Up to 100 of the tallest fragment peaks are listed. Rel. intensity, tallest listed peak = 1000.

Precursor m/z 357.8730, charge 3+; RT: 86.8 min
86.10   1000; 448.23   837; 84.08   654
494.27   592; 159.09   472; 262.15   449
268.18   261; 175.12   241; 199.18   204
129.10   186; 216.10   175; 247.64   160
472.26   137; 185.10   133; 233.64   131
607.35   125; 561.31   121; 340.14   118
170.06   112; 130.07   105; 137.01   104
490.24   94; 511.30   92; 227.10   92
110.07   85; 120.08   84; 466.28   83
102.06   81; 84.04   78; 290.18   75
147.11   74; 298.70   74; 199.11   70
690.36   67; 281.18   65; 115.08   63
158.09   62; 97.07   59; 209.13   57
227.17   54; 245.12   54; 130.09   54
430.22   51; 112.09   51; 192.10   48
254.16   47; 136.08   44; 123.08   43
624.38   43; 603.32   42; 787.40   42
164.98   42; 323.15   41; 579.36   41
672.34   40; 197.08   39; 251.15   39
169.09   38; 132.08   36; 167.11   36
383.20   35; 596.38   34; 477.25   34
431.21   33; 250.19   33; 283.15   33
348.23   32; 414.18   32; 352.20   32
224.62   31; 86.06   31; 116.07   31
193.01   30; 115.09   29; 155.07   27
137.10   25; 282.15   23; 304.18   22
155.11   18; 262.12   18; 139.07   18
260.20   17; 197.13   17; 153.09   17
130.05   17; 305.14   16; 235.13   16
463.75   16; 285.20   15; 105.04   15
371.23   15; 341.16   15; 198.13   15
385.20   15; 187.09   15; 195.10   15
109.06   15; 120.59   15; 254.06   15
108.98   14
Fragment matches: {"175.12": "y1", "262.15": "y2", "448.23": "y3", "224.62": "y3²⁺", "561.31": "y4", "690.36": "y5", "787.40": "y6", "472.26": "y7²⁺", "285.20": "b2", "511.30": "b4", "624.38": "b5", "158.09": "y1-NH3", "245.12": "y2-NH3", "430.22": "y3-H2O", "216.10": "y3-NH3²⁺", "672.34": "y5-H2O", "385.20": "y6-H2O²⁺", "463.75": "y7-NH3²⁺", "268.18": "b2-NH3", "494.27": "b4-NH3", "247.64": "b4-NH3²⁺", "607.35": "b5-NH3", "304.18": "b5-NH3²⁺", "352.20": "parent-NH3³⁺", "199.11": "internal-PE-CO", "227.10": "internal-PE", "254.16": "internal-RP", "383.20": "internal-RPE", "84.04": "imm(E-H2O)", "84.08": "imm(K-NH3)", "86.10": "imm(L/I)", "102.06": "imm(E)", "112.09": "imm(R-NH3)", "159.09": "imm(W)"}
Candidate: KRPEIWSR
Estimated confidence: 99%
Chemical formula: C48H78N16O12; Calculated monoisotopic mass: 1070.5985 Da; Explained intensity: 66%; Backbone bonds with an ion: 7 of 7

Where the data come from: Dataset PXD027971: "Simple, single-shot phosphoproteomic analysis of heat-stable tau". The study covers Macaca mulatta and Rattus norvegicus. The sample: material: dorsolateral prefrontal cortex; time: 25.3 years of age; age group: aged; extract: heat-stable fraction, total lysate (unenriched). Proteolysis: trypsin. Spectrometer: Q Exactive.